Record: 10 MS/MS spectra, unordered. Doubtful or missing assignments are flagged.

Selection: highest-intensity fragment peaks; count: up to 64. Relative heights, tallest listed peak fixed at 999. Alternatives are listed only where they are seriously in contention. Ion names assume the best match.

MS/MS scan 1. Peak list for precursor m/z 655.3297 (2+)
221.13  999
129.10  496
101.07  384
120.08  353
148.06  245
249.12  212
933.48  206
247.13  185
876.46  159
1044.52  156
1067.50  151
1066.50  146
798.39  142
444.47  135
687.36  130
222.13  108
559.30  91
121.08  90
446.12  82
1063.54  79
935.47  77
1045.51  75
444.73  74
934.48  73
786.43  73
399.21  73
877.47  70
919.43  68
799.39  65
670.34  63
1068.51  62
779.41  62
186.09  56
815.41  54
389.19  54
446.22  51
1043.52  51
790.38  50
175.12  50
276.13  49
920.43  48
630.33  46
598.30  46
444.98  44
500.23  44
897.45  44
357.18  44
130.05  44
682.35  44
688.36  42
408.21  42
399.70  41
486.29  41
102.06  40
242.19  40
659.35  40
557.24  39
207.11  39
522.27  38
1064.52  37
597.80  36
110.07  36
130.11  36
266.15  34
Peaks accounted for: nothing assigned
Interpretation: unidentified

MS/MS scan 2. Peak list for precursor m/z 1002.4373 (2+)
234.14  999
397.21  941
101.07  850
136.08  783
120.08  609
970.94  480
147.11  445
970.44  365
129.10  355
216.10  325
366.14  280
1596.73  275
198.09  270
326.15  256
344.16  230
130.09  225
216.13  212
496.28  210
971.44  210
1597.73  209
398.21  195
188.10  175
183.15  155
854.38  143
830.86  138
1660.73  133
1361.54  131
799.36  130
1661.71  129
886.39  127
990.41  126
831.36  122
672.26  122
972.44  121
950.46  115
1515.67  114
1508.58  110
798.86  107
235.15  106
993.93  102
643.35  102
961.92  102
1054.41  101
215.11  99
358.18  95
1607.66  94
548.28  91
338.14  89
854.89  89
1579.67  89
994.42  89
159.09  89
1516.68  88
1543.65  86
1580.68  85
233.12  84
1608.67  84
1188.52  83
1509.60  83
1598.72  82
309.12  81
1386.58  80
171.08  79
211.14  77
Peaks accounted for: nothing assigned
Interpretation: not identified

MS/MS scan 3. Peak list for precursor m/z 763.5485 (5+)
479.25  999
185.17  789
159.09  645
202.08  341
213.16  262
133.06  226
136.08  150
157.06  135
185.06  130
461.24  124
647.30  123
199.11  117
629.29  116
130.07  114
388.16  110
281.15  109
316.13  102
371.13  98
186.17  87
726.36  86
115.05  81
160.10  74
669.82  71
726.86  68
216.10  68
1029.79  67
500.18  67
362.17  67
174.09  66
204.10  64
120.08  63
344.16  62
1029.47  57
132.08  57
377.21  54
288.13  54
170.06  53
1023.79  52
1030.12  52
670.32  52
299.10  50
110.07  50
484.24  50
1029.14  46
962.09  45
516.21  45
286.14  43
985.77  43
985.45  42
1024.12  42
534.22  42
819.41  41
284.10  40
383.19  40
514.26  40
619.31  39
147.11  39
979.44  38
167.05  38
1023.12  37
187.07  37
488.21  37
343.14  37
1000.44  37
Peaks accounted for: nothing assigned
Interpretation: unknown

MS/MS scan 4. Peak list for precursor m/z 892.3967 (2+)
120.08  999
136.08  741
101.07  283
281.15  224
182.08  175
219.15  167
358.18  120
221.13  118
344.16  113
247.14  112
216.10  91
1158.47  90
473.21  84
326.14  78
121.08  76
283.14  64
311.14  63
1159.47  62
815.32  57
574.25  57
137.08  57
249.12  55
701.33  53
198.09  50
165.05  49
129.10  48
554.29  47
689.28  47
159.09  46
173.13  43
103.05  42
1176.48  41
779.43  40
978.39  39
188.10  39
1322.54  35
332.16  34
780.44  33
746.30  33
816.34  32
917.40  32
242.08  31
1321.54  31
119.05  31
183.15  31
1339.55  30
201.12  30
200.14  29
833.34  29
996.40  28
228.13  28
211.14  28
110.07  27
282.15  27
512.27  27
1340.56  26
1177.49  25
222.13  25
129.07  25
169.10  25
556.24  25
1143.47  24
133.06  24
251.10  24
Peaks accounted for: nothing assigned
Interpretation: unidentified

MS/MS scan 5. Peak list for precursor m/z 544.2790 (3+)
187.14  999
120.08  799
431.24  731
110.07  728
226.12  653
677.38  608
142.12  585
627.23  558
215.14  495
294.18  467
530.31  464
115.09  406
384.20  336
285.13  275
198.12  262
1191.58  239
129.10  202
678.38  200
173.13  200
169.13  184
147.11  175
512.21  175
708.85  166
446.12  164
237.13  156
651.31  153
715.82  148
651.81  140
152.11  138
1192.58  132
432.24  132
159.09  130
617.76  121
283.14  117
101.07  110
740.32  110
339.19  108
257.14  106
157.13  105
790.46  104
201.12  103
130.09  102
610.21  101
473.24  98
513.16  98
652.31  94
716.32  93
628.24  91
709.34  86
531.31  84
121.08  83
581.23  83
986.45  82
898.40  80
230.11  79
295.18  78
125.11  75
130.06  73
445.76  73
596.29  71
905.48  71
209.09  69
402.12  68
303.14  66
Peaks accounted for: 147.11 is y1 +K, 431.24 is y3 +RK, 530.31 is y4 +V, 627.23 is y5 +P, 651.81 is y10++, 610.21 is b5, 402.12 is y10-H3PO4+++, 905.48 is b8-H3PO4, 101.07 is a1, 257.14 is b2 or y2-H2O, 512.21 is b5-H3PO4 or y4-H2O, 110.07 is imm(H), 432.24 is y3 isotope, 531.31 is y4 isotope, 628.24 is y5 isotope
Interpretation: QQAS[Phospho]N[Deamidated]HQQPVRKK as its M+1 isotope
P(correct): 65%
Other contenders: QQAS[Phospho]NHQQPVRKK as its M+2 isotope (confidence 15%)
The extra dalton could be deamidation or an isotope peak.

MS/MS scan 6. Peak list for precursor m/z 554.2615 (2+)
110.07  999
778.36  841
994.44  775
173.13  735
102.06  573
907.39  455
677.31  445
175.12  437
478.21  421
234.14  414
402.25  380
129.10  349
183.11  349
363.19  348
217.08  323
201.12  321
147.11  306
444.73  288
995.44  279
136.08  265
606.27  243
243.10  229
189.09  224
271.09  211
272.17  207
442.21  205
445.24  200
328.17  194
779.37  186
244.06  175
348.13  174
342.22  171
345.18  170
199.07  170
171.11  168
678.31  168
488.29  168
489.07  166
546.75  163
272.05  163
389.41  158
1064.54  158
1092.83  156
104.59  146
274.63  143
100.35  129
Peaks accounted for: nothing assigned
Interpretation: unassigned

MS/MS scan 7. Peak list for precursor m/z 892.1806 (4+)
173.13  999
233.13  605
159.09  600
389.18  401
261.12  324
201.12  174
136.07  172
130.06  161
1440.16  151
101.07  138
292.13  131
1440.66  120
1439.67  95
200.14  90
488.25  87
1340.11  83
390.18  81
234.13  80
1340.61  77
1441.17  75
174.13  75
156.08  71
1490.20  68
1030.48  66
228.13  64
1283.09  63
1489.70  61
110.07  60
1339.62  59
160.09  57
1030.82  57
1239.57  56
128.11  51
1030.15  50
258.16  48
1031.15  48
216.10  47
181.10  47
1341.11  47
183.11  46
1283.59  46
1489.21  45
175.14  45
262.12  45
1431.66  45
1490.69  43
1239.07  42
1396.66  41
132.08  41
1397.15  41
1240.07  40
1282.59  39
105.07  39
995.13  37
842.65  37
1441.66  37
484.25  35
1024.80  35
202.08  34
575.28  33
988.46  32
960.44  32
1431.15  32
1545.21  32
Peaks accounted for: nothing assigned
Interpretation: no reliable match

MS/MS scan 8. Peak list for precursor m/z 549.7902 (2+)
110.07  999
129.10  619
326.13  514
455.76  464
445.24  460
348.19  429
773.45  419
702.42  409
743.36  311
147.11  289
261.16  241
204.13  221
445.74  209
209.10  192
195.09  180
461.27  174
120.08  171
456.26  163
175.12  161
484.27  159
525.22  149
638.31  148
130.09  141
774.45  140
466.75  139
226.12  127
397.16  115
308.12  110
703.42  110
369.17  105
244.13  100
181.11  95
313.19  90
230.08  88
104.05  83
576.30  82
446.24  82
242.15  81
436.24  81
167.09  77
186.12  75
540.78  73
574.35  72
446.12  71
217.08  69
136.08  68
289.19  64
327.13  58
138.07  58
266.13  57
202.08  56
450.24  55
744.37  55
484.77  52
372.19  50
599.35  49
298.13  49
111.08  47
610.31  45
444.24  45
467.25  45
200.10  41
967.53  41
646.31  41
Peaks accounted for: nothing assigned
Interpretation: none found

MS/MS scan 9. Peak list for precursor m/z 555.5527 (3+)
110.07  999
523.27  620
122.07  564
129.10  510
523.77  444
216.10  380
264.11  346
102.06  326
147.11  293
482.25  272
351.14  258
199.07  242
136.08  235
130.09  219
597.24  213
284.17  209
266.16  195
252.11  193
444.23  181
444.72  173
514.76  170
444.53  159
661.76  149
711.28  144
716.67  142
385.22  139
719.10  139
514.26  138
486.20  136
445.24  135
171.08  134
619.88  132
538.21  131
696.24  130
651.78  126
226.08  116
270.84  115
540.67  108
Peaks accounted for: nothing assigned
Interpretation: no confident match

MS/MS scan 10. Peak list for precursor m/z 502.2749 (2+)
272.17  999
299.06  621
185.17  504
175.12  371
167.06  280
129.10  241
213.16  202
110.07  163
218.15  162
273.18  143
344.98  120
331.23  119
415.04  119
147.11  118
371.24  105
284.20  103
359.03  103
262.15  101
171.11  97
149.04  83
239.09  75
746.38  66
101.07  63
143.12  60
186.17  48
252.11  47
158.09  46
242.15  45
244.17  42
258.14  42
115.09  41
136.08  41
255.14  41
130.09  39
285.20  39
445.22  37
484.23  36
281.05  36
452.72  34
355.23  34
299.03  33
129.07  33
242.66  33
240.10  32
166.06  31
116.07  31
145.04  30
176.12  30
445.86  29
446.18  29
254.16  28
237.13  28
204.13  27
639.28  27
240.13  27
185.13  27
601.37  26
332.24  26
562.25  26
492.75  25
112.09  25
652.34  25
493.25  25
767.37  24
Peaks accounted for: nothing assigned
Interpretation: unknown

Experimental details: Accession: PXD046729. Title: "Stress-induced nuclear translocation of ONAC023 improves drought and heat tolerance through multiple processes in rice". Sample: Oryza sativa. The study asks how the rice NAC transcription factor ONAC023 is moved into the nucleus under drought and heat stress. Anti-FLAG immunoprecipitation followed by mass spectrometry was done on seedlings of a line overexpressing FLAG-tagged ONAC023 and on wild-type seedlings, after drought or heat stress, in two repeats, to find interacting proteins. Sample details: strain: Zhonghua 11 (japonica); material: seedlings; extract: anti-FLAG immunoprecipitation, in-gel trypsin digest. The instrument was LTQ Orbitrap Velos. The fragment scans are low resolution (about ±0.5 m/z).